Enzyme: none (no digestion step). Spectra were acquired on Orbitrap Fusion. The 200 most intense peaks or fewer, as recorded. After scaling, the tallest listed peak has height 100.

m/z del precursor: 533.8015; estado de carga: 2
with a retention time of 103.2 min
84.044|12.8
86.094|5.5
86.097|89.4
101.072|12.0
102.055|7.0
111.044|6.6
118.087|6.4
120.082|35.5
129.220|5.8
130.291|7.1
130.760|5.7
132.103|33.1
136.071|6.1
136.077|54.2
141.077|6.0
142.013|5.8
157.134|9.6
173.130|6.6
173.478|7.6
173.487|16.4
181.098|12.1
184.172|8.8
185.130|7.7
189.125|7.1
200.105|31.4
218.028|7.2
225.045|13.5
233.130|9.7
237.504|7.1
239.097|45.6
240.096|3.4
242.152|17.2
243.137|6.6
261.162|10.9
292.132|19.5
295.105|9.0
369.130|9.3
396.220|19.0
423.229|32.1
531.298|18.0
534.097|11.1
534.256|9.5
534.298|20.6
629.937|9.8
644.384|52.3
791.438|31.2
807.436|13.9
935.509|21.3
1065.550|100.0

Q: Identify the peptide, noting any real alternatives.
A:
1. AQIFAIYQL 99%

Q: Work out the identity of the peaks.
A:
ion	m/z
Imm-Q-NH3	84.044
Imm-L/I	86.097
Imm-Q	101.072
Imm-F	120.082
y1	132.103
Imm-Y	136.077
internal-AI-CO	157.134
internal-AI	185.130
b2	200.105
y2-H2O	242.152
y2-NH3	243.137
internal-IF	261.162
internal-YQ	292.132
y3	423.229
b5	531.298
b6	644.384
b8	935.509

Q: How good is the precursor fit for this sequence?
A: Using the theoretical m/z of 533.8002, one obtains an error of +2.4 ppm.

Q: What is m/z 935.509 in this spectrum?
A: The peak at m/z 935.509 belongs to b8, i.e. the first 8 residues (AQIFAIYQ), charge 1+.

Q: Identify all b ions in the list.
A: b2, b5, b6 and b8.